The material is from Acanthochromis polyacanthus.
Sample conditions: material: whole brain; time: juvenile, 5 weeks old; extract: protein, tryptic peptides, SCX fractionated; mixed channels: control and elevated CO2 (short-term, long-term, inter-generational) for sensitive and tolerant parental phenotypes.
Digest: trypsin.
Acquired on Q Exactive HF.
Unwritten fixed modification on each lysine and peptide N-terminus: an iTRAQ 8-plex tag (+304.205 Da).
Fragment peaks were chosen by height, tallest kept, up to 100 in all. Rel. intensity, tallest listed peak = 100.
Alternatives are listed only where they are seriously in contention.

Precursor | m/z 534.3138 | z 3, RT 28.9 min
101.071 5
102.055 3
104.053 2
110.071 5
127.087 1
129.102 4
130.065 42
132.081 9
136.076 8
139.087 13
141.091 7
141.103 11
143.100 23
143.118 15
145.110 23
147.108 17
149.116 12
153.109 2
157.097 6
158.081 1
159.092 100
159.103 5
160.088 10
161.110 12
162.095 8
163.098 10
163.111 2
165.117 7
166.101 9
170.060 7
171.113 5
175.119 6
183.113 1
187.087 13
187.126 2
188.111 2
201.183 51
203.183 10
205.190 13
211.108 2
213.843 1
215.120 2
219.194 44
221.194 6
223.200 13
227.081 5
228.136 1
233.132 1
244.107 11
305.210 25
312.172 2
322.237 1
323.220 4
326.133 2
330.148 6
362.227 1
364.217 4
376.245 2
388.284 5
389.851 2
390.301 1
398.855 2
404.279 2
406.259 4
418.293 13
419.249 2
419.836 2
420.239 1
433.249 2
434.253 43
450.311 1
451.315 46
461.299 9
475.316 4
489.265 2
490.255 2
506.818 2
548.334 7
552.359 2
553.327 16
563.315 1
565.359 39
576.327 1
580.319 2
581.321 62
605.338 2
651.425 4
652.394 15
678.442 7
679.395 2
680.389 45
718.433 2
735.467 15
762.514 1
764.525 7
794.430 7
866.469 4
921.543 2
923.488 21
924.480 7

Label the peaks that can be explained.
y1 +K: 451.315
y2 +N: 565.359
y3 +L: 678.442
y4 +G: 735.467
y5 +W: 921.543
b1 +E: 434.253
b2 +F: 581.321
b3 +V: 680.389
b4 +W: 866.469
b5 +G: 923.488
y2-NH3: 548.334
y4-NH3: 718.433
b2-H2O: 563.315
a1: 406.259
a2: 553.327
a3: 652.394
internal GL-CO: 143.118
internal GL: 171.113
internal LN: 228.136
internal WG: 244.107
immonium E: 102.055
immonium W: 159.092
intact tag: 305.210

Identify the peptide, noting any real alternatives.
- EFVWGLNK (high)

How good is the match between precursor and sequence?
Theoretical m/z 534.3151; mass error -2.4 ppm.